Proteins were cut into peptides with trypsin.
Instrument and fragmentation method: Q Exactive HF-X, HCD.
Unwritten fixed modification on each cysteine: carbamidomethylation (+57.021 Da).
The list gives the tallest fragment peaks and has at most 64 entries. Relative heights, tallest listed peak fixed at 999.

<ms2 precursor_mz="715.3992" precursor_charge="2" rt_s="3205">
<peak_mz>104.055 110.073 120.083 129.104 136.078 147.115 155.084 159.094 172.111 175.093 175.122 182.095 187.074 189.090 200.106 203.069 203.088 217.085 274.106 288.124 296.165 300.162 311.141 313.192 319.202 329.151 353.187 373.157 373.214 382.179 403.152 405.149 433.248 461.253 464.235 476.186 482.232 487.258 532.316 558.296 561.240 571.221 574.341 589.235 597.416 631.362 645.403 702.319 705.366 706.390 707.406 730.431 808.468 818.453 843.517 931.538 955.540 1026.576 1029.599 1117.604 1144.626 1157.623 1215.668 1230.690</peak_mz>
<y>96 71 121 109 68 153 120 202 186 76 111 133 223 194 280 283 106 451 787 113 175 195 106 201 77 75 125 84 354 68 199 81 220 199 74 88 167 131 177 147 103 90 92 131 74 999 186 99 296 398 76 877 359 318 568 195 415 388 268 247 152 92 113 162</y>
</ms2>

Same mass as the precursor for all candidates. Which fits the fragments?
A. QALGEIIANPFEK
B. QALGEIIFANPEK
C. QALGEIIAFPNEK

The answer is B.

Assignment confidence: 99%
Explained peaks: [(706.39, "prec-H2O 2+"), (373.21, "y3"), (818.45, "y7"), (705.37, "y6"), (200.11, "b2"), (1117.60, "y10"), (313.19, "b3"), (300.16, "internal LGE"), (931.54, "y8"), (172.11, "a2"), (296.17, "b3-NH3"), (482.23, "b5-NH3"), (1230.69, "y11"), (147.12, "y1"), (558.30, "y5"), (182.10, "b2-H2O"), (487.26, "y4"), (353.19, "y6 2+"), (120.08, "immonium F"), (129.10, "y1-H2O")]
Likely co-fragmented peptide: SEADWLVGINATR [z=2] - y1 175.12, b2 217.09, b3 288.12, b4 403.15, y4 461.25, y5 574.34, b5 589.24, y6 631.36, b6 702.32, y7 730.43, y8 843.52, y9 1029.60, y10 1144.63, y11 1215.67